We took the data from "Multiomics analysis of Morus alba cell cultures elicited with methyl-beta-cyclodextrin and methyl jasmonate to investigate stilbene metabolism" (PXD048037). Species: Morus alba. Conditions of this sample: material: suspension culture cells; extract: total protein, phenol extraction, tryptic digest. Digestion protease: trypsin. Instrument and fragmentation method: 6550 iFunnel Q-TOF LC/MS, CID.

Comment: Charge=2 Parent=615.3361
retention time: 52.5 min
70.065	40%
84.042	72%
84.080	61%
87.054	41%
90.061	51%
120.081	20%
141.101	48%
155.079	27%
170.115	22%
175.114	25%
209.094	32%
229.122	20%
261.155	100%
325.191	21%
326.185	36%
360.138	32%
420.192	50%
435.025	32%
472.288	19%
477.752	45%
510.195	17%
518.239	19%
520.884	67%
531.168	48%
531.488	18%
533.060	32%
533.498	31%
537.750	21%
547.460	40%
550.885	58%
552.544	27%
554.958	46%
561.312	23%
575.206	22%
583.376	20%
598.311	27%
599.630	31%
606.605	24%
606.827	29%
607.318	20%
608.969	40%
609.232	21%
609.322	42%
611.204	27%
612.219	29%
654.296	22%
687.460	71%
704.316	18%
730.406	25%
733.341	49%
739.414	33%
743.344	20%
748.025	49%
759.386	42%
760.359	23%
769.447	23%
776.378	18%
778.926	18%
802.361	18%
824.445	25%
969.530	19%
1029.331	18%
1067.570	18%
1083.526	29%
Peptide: no peptide assigned
Precursor neutral mass: 1228.658 Da